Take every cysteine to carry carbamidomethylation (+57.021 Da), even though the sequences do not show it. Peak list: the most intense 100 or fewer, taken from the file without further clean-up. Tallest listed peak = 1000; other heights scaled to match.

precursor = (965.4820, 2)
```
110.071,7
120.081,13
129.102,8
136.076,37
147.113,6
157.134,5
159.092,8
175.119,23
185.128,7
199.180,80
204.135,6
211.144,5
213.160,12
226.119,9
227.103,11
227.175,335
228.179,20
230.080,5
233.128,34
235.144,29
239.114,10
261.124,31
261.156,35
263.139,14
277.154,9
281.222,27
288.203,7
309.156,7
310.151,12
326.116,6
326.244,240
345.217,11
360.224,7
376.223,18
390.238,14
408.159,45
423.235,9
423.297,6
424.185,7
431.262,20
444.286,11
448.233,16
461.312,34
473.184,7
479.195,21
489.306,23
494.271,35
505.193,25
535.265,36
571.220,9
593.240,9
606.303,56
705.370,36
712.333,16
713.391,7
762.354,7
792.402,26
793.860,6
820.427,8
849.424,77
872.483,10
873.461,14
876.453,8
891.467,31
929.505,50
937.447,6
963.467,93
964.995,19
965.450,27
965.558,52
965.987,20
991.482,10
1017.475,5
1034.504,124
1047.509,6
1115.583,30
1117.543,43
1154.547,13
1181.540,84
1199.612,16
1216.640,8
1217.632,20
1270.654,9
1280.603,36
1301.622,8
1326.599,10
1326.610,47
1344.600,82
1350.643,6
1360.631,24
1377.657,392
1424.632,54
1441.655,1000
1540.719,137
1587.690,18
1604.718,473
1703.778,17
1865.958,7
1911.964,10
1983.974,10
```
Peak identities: 175.119 [y1], 288.203 [y2], 448.233 [y3], 535.265 [y4], 606.303 [y5], 705.370 [y6], 792.402 [y7], 849.424 [y8], 963.467 [y9], 1034.504 [y10], 1181.540 [y11], 1344.600 [y12], 1441.655 [y13], 1604.718 [y14], 1703.778 [y15], 227.175 [b2], 326.244 [b3], 489.306 [b4], 1017.475 [y10-NH3], 1117.543 [y11-CH4SO], 1280.603 [y12-CH4SO], 1326.599 [y12-H2O], 1377.657 [y13-CH4SO], 1424.632 [y13-NH3], 712.333 [y13-H2O^2+], 1540.719 [y14-CH4SO], 1587.690 [y14-NH3], 793.860 [y14-H2O^2+], 199.180 [a2], 461.312 [a4], 213.160 [int LV], 233.128 [int YP-CO], 235.144 [int VY-CO], 261.124 [int YP], 263.139 [int VY], 376.223 [int LVY], 408.159 [int PYM(ox)], 424.185 [int YPY], 479.195 [int PYM(ox)A], 571.220 [int YPYM(ox)], 593.240 [int PYM(ox)AN], 136.076 [immonium Y], 228.179 [b2 M+1]
Assignment: LLVYPYM(ox)ANGSVASCLR
Confidence: 99%
Precursor mass error: +0.3 ppm
Intensity explained: 82%
Backbone bonds with an ion: 15 of 16
Measured neutral mass: 1928.949 Da
Order not shown by the fragments: none

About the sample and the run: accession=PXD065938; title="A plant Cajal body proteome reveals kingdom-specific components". The sample originates from Nicotiana benthamiana. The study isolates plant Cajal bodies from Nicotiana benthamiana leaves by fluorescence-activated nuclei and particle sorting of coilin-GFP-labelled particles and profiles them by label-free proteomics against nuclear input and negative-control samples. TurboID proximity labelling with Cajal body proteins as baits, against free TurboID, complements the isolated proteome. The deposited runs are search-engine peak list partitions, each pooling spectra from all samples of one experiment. Experimental condition: material: leaf nuclear fractions and isolated Cajal bodies; extract: fluorescence-activated sorted nuclei and particles, crosslink reversed; method: label-free, Orbitrap Exploris 480, top20 HCD; pooled peak list. Proteolysis was carried out with trypsin. The software merged each recognised isotope cluster into one peak at charge 1.